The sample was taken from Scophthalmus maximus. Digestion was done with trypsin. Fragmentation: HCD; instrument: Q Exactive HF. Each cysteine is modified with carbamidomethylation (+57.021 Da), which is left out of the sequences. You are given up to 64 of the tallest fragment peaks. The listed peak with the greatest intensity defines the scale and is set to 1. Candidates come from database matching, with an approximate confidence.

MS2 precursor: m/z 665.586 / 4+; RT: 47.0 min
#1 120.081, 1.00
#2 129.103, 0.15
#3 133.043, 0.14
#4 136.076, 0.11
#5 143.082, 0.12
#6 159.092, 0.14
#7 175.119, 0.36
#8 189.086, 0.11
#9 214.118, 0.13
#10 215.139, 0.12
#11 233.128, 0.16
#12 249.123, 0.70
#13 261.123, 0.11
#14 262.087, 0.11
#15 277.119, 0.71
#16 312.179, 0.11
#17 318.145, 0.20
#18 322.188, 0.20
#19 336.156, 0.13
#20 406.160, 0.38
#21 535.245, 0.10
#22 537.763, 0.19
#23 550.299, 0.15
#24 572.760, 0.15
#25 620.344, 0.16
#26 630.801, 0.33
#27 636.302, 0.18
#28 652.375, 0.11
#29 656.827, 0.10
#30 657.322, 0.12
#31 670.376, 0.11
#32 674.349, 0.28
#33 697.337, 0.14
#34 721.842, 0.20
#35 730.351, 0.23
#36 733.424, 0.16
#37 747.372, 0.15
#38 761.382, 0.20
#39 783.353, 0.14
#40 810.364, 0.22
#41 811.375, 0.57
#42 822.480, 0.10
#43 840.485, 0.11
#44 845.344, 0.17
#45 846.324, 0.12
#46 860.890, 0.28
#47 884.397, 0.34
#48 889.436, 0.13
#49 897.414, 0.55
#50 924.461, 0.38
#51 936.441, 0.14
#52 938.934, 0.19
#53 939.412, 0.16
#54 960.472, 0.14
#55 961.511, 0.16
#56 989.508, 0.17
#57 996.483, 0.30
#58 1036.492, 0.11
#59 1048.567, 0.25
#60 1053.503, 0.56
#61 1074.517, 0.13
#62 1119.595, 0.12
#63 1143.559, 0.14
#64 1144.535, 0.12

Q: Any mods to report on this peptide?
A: No modification to report.

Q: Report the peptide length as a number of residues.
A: Its length is 24 residues.

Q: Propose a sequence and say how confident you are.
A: GPTSITILGVTCQAWNAQSPHQHR
Estimated confidence: 99%

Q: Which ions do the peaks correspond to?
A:
  133.043 immonium C(cam)
  159.092 immonium W
  175.119 y1
  312.179 y2
  537.763 y9++
  630.801 y10++
  652.375 b7-H2O
  657.322 y5-NH3
  670.376 b7
  674.349 y5
  721.842 y12-NH3++
  730.351 y12++
  761.382 y6
  810.364 y13++
  822.480 b9-H2O
  840.485 b9
  860.890 y14++
  889.436 y7
  938.934 y16++
  960.472 y8
  1074.517 y9
Probably mixed in: FEELNM[+15.9949]DLFR, 2+, precursor 665.31. Ions: b2 277.119, y2 322.188, b3 406.160, y4 550.299, y5 697.337, y6 811.375, y7 924.461, y8 1053.503